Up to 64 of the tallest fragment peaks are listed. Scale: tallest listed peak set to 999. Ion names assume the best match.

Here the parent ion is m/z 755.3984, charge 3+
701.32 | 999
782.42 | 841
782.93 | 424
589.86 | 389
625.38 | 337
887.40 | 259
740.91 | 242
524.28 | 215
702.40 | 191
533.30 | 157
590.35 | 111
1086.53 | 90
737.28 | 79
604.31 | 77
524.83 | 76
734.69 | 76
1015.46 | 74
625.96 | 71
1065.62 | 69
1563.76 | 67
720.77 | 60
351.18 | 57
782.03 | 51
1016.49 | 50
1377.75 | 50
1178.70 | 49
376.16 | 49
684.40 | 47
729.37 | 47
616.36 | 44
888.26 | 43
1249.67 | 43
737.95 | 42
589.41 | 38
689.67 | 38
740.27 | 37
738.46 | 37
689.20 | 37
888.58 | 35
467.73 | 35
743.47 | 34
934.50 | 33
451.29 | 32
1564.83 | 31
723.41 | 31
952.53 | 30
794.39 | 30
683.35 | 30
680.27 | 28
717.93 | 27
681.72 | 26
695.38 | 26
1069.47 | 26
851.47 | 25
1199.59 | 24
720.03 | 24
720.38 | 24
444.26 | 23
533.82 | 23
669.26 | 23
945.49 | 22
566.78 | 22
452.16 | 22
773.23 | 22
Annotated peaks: y7 (701.32), b12++ (782.42), b9++ (589.86), b10++ (625.38), y8 (887.40), y7 M+1 (702.40), b8++ (533.30), y10 (1086.53), y6 (604.31), y9 (1015.46), b8 (1065.62), b12 (1563.76), y7++ (351.18), y9 M+1 (1016.49), b11 (1377.75), b9 (1178.70), y4 (376.16), b10-H2O++ (616.36), y8 M+1 (888.26), b10 (1249.67), b7-H2O (934.50), b12 M+1 (1564.83), b7 (952.53), b5 (794.39), y7-H2O (683.35), b4 (695.38), y10-NH3 (1069.47), b6 (851.47), y11 (1199.59), y8++ (444.26)
Matches:
1. [TMTpro]-FGGEVGTLIAQWPPMGSGR | high
Mods: a TMTpro tag on the N-terminus
Backbone bonds with an ion: 11 of 18
Species: Streptomyces formicae
Measured neutral mass: 2263.173 Da

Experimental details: The sample under study is from Streptomyces formicae. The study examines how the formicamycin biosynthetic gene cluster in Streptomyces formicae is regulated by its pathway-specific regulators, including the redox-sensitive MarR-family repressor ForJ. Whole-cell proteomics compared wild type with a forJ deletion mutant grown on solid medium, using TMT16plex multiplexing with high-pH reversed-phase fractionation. Sample conditions: material: whole-cell biomass; medium: SFM agar; time: 5 days growth. Digest: trypsin. Peptides were fragmented with CID and the spectra were recorded on Orbitrap Eclipse. The fragment scans are low resolution (about ±0.5 m/z).